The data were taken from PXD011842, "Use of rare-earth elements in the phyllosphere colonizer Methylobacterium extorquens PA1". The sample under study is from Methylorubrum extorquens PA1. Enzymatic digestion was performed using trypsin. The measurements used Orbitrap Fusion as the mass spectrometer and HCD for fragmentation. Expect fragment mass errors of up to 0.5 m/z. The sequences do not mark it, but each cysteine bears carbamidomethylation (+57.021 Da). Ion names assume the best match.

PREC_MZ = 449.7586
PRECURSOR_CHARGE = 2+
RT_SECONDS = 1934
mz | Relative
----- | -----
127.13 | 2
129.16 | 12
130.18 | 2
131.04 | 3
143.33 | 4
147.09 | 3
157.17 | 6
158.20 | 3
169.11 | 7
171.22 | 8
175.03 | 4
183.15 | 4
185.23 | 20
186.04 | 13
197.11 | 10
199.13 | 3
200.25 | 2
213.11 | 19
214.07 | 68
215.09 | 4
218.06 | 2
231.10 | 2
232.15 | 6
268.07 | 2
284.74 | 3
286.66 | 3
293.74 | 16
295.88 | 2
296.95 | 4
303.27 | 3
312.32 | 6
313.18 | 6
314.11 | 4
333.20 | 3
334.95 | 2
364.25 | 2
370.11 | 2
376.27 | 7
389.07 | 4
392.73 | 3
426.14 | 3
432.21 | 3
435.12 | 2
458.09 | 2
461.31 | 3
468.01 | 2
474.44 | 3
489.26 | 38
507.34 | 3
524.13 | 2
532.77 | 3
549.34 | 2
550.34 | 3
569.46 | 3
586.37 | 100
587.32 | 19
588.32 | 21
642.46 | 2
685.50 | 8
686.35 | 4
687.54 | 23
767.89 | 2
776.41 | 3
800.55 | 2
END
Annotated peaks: 175.03 -> y1 | 232.15 -> y2 | 376.27 -> y4 | 489.26 -> y5 | 586.37 -> y6 | 293.74 -> y6++ | 214.07 -> b2 | 313.18 -> b3 | 197.11 -> b2-NH3 | 587.32 -> y6 M+1
First choice: VNVPLSGGR
Probability correct: 99%
Lower-ranked matches: none
PTMs: none
Calculated monoisotopic mass: 897.5032 Da
Precursor error: -0.6 ppm
Share of listed intensity explained: 51%
Backbone bonds with an ion: 6 of 8